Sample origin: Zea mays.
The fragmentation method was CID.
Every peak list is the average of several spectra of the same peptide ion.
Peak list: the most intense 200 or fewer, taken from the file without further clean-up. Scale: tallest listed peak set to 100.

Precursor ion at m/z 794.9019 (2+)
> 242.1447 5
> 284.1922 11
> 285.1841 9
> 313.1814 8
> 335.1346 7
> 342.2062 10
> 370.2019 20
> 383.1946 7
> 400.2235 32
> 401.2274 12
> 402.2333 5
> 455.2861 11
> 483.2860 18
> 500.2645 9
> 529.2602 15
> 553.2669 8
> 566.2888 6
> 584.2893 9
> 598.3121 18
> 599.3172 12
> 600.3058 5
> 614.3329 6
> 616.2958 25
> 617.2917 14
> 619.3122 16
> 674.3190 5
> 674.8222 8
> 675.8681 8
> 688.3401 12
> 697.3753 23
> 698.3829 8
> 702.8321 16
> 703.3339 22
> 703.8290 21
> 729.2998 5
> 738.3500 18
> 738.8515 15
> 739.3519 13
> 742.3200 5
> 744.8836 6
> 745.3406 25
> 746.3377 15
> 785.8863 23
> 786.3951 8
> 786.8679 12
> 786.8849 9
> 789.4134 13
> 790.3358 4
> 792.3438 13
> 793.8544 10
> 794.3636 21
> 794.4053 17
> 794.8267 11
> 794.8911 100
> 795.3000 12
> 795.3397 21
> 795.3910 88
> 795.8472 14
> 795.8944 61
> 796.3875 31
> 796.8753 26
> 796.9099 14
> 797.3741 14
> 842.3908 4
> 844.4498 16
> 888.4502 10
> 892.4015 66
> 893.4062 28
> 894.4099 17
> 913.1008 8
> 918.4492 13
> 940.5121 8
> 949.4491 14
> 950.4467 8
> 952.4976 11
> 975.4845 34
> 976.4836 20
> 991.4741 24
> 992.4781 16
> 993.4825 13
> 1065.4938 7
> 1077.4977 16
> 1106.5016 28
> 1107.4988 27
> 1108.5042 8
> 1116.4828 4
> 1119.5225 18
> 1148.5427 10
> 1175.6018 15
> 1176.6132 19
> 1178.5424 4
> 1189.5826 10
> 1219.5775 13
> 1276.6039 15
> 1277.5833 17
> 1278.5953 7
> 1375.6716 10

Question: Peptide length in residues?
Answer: It contains 16 residues.

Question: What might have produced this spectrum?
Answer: IAGAGLDVFESEPGAR, 99%

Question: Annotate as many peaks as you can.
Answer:
  242.1447 b3
  285.1841 a4
  313.1814 b4
  342.2062 a5
  370.2019 b5
  383.1946 y4-NH3
  400.2235 y4
  401.2274 y4 isotope
  402.2333 y4 2nd isotope
  455.2861 a6
  483.2860 b6
  529.2602 y5
  598.3121 b7
  599.3172 b7 isotope
  616.2958 y6
  617.2917 y6 isotope
  674.3190 y13 2+
  674.8222 y13 2+ isotope
  697.3753 b8
  698.3829 b8 isotope
  702.8321 y14 2+
  703.3339 y14 2+ isotope
  703.8290 y14 2+ 2nd isotope
  738.3500 y15 2+
  738.8515 y15 2+ isotope
  739.3519 y15 2+ 2nd isotope
  745.3406 y7
  746.3377 y7 isotope
  785.8863 parent-H2O 2+
  786.3951 parent-H2O 2+ isotope
  786.8849 parent-H2O 2+ 2nd isotope
  794.8911 parent 2+
  795.3910 parent 2+ isotope
  795.8944 parent 2+ 2nd isotope
  796.3875 parent 2+ 3rd isotope
  844.4498 b9
  892.4015 y8
  893.4062 y8 isotope
  894.4099 y8 2nd isotope
  991.4741 y9
  992.4781 y9 isotope
  993.4825 y9 2nd isotope
  1106.5016 y10
  1107.4988 y10 isotope
  1108.5042 y10 2nd isotope
  1189.5826 b12
  1219.5775 y11
  1276.6039 y12